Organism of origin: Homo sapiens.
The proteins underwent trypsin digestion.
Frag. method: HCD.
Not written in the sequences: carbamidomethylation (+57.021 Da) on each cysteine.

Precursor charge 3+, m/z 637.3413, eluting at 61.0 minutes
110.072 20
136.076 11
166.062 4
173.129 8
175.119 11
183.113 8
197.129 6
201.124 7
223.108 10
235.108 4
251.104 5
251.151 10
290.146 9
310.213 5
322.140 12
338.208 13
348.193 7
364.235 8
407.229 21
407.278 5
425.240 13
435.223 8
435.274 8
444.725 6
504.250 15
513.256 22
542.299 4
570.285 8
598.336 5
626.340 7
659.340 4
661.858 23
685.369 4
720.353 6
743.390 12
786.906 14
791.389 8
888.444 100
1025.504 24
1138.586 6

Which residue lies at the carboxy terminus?
Arginine, i.e. R.

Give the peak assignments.
110.072 imm. H
136.076 imm. Y
173.129 int(LS-CO)
175.119 y1
183.113 int(LS-H2O)
197.129 a2
201.124 int(LS)
223.108 int(SY-CO)
235.108 int(YA)
251.104 int(SY)
251.151 int(IH)
290.146 y2
310.213 a3
322.140 int(SYA)
338.208 b3
348.193 int(YAL)
364.235 int(LIH)
407.229 b4-H2O
425.240 b4
435.223 int(LSYA)
435.274 int(ALIH)
444.725 y8++
504.250 y9-H2O++
513.256 y9++
626.340 y11++
659.340 b6
661.858 y12++
720.353 y6
743.390 y13++
786.906 y14++
791.389 y7
888.444 y8
1025.504 y9
1138.586 y10

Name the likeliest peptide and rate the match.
{"(pyro)-QLLSYALIHPATSLEDR": 0.99}

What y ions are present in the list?
y1, y2, y6, y7, y8, y9, y10, y11, y12, y13 and y14.

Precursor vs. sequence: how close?
The theoretical value, m/z 637.3388, yields a relative error of +3.9 ppm.

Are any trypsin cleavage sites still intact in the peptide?
No missed sites.